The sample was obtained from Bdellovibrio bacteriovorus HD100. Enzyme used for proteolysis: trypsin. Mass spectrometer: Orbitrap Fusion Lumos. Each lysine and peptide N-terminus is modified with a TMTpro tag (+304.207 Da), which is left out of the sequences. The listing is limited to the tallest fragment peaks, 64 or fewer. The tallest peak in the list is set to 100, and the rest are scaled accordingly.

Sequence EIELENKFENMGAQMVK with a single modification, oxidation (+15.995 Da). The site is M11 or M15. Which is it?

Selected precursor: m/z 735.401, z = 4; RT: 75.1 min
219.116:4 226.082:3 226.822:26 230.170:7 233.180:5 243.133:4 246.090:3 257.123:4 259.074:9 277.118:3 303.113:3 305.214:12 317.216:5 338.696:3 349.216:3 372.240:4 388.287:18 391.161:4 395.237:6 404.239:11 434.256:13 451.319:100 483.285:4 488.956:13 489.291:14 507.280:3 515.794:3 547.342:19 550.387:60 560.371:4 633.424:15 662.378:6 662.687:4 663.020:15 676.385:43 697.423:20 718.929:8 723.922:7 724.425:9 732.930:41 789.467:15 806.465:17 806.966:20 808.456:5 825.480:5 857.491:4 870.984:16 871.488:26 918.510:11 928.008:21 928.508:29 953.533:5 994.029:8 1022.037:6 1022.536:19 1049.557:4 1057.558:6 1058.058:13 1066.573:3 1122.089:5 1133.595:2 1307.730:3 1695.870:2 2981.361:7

site: M15 | peptide: EIELENKFENMGAQM(ox)VK. A modification at M15 accounts for y(3)+ at 697.423, b(12)++ at 1022.037 and b(13)++ at 1057.558, whereas one at M11 does not.

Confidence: confident, 99%
Explained peaks:
m/z 451.319: y(1)+
m/z 550.387: y(2)+
m/z 676.385: b(3)+
m/z 732.930: b(7)++
m/z 928.508: b(10)++ iso1
m/z 871.488: b(9)++ iso1
m/z 928.008: b(10)++
m/z 806.966: b(8)++ iso1
m/z 697.423: y(3)+
m/z 547.342: b(2)+
m/z 806.465: b(8)++
m/z 870.984: b(9)++
m/z 633.424: y(3)-CH4SO+
m/z 789.467: b(4)+
m/z 434.256: b(1)+
m/z 1058.058: b(13)++ iso1
m/z 305.214: intact tag
m/z 918.510: b(5)+
m/z 724.425: b(7)-H2O++ iso1
m/z 723.922: b(7)-H2O++
m/z 1057.558: b(13)++
m/z 1022.037: b(12)++
m/z 317.216: y(3)-CH4SO++
m/z 825.480: y(4)+
m/z 808.456: y(4)-NH3+
m/z 953.533: y(6)+
m/z 391.161: int FEN
m/z 257.123: int GAQ
m/z 243.133: int IE
m/z 349.216: y(3)++
m/z 277.118: int FE
m/z 303.113: int NMG
m/z 246.090: int NM